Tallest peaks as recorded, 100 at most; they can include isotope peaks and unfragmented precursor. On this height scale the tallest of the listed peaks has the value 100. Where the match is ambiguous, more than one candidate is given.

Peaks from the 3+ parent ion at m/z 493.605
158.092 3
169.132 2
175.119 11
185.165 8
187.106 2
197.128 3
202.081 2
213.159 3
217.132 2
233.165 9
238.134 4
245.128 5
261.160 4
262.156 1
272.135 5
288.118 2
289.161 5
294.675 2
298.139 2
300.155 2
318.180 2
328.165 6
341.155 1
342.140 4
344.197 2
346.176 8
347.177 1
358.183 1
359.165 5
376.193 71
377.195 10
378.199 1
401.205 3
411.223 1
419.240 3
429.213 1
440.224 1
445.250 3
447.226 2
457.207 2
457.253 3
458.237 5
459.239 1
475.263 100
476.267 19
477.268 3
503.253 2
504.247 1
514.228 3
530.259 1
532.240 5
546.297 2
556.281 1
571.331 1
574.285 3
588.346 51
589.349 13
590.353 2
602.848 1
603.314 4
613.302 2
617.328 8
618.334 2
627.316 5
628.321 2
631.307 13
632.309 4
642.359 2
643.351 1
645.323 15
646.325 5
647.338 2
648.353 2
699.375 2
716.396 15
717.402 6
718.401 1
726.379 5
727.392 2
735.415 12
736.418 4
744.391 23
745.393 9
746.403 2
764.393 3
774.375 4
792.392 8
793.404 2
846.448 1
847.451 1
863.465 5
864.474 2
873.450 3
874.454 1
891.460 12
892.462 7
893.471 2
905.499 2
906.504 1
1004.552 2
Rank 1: VPFTEGLFLVSNR (prob. 0.99)
PTMs: none; Molecular formula: C69H107N17O19; Monoisotopic mass: 1477.7929 Da; Share of listed intensity explained: 87%; Cleavages seen: 10 of 12; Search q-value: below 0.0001; Taxon: Aquifex aeolicus; Neutral mass: 1477.793 Da; Order taken from the database: V1-P2, T4-E5
Fragment annotation: 175.119: y1 | 289.161: y2 | 376.193: y3 | 475.263: y4 | 238.134: y4(2+) | 588.346: y5 | 294.675: y5(2+) | 735.415: y6 | 197.128: b2 | 344.197: b3 | 574.285: b5 | 631.307: b6 | 744.391: b7 | 891.460: b8 | 1004.552: b9 | 158.092: y1-NH3 | 272.135: y2-NH3 | 358.183: y3-H2O | 359.165: y3-NH3 | 457.253: y4-H2O | 458.237: y4-NH3 | 556.281: b5-H2O | 613.302: b6-H2O | 726.379: b7-H2O | 873.450: b8-H2O | 169.132: a2 | 603.314: a6 | 716.396: a7 | 863.465: a8 | 185.165: int. LV-CO | 187.106: int. VS | 202.081: int. SN | 213.159: int. LV | 217.132: int. PF-CO | 233.165: int. LF-CO | 245.128: int. PF | 261.160: int. LF | 288.118: int. TEG | 300.155: int. EGL | 318.180: int. GLF | 328.165: int. PFT-H2O | 346.176: int. PFT | 401.205: int. TEGL | 447.226: int. EGLF | 532.240: int. PFTEG | 645.323: int. PFTEGL | 347.177: int. PFT+i | 377.195: y3+i | 378.199: y3+2i | 459.239: y4-NH3+i | 476.267: y4+i | 477.268: y4+2i | 589.349: y5+i | 590.353: y5+2i | 632.309: b6+i | 646.325: int. PFTEGL+i | 717.402: a7+i | 718.401: a7+2i | 736.418: y6+i | 745.393: b7+i | 746.403: b7+2i | 864.474: a8+i | 874.454: b8-H2O+i | 892.462: b8+i | 893.471: b8+2i

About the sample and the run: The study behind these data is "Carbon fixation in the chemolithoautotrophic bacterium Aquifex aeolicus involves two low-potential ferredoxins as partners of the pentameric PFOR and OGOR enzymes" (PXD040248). The sample is from Aquifex aeolicus. The sample was digested using trypsin. The peptide ions were fragmented by HCD; the mass spectrometer was Q Exactive.